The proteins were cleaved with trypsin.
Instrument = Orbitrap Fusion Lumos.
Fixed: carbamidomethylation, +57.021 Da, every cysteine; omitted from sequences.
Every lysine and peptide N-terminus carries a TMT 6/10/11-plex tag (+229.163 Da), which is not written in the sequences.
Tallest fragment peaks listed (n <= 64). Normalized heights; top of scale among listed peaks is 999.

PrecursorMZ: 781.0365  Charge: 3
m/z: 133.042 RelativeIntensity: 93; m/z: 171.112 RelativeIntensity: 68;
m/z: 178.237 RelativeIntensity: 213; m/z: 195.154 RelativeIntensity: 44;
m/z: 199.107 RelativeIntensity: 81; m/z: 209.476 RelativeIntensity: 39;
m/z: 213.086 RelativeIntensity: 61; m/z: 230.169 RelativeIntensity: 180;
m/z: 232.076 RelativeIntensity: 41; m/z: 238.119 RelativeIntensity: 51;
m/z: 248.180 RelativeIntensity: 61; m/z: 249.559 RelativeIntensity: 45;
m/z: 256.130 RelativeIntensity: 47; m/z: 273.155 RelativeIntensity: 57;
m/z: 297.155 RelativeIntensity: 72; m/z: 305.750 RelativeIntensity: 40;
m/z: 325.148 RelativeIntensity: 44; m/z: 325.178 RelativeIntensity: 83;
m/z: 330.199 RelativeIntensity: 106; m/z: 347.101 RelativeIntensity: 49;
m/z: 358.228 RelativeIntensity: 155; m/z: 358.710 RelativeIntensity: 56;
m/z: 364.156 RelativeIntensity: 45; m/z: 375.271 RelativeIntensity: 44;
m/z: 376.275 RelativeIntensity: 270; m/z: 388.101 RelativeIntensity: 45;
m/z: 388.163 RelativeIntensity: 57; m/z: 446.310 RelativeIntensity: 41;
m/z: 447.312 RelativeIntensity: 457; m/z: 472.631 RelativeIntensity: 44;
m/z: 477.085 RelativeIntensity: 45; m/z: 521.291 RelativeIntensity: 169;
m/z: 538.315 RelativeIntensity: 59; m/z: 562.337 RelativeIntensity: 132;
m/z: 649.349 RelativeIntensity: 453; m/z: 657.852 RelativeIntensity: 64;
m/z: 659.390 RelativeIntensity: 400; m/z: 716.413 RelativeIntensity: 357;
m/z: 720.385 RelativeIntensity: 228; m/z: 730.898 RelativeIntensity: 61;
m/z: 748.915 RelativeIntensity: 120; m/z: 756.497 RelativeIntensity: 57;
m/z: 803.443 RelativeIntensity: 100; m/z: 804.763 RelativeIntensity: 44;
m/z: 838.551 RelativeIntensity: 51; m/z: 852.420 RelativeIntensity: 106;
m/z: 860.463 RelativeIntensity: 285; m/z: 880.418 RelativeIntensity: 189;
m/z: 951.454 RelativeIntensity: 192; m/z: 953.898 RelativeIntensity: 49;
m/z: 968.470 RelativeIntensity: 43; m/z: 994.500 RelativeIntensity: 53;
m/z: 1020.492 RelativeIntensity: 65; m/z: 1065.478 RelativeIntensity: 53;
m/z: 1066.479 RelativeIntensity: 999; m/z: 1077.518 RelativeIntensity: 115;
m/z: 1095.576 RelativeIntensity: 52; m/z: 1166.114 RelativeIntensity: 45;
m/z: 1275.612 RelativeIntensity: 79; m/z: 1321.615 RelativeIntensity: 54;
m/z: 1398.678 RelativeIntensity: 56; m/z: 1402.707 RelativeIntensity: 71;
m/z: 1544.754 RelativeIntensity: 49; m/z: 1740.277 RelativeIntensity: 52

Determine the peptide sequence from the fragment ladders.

The uncharged mass of the precursor at m/z 781.0365 (3+) is 2340.088 Da.

Reading the y ions from the C-terminus, with water plus a proton (19.018) as the start:
y1 376.275: +357.257 = K(+229.16)
y2 447.312: +71.037 = A
y3 562.337: +115.025 = D
y4 659.390: +97.053 = P
y5 716.413: +57.023 = G
y6 803.443: +87.030 = S
y7 860.463: +57.020 = G
y8 1020.492: +160.029 = C(+57.02)
y9 1077.518: +57.026 = G
y11 1275.612: +198.094 = a mass that would fit P + T
Gap between the last y ion and the whole peptide (MH+): 1065.48 = a stretch that the mass alone does not identify

b ions in order from the N-terminus, measured from a proton (1.007):
b1 358.228: +357.221 = Q with the terminal +229.16
b2 521.291: +163.063 = Y
b3 649.349: +128.058 = Q
b4 720.385: +71.036 = A
b5 880.418: +160.033 = C(+57.02)
b6 951.454: +71.036 = A
b7 1066.479: +115.025 = D

Reading, N- to C-terminus: QYQACAD(198.094 Da)GCGSGPDAK (unresolved stretches are given as masses).

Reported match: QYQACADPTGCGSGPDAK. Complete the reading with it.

198.094: PT, 198.100 by calculation
The peptide's calculated mass is 2340.088 Da.

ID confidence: 0.99
Peak identities: 133.042 -> Imm-C(cam) | 171.112 -> int(PT-CO) | 199.107 -> int(PT) | 213.086 -> int(DP) | 230.169 -> cleaved tag | 232.076 -> int(AC) | 238.119 -> int(PTG-H2O) | 256.130 -> int(PTG) | 330.199 -> y4++ | 347.101 -> int(CAD) | 358.228 -> b1 | 358.710 -> y5++ | 376.275 -> y1 | 447.312 -> y2 | 521.291 -> b2 | 562.337 -> y3 | 649.349 -> b3 | 659.390 -> y4 | 716.413 -> y5 | 720.385 -> b4 | 803.443 -> y6 | 852.420 -> a5 | 860.463 -> y7 | 880.418 -> b5 | 951.454 -> b6 | 1020.492 -> y8 | 1066.479 -> b7 | 1077.518 -> y9 | 1275.612 -> y11